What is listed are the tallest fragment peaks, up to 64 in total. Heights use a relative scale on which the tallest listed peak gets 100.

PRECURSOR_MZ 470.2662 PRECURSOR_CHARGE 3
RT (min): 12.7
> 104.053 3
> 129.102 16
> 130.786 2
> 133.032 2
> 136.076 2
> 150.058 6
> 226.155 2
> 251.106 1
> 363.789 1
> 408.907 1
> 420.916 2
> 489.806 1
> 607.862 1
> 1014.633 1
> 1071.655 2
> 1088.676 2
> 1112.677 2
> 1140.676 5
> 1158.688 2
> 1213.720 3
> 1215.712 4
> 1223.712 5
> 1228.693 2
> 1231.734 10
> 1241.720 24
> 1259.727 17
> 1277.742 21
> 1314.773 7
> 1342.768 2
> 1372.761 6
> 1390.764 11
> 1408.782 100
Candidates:
  YPRGKRKKGSTM (0.90)
Modifications: none
Chemical formula: C60H105N21O16S
Explained intensity: 66%
From protein: Cytochrome b-245 light chain (CYBA, P13498)
Location: 54-65
Measured neutral mass: 1407.777 Da
Fragment matches: 104.05 [imm. M], 136.08 [imm. Y], 150.06 [y1], 251.11 [y2], 1014.63 [b8], 1071.66 [b9], 1140.68 [b10-H2O], 1158.69 [b10], 1228.69 [y11-NH3], 1231.73 [a11], 1241.72 [b11-H2O], 1259.73 [b11], 1408.78 [precursor]

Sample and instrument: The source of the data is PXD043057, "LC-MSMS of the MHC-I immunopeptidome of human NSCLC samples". Biological source: Homo sapiens. Sample details: material: lung tumor tissue; clinical group: non-small cell lung carcinoma; extract: MHC class I immunoprecipitation (W6/32), eluted peptides. The peptides under study were measured in the absence of a protease digestion step. The mass spectrometer was orbitrap.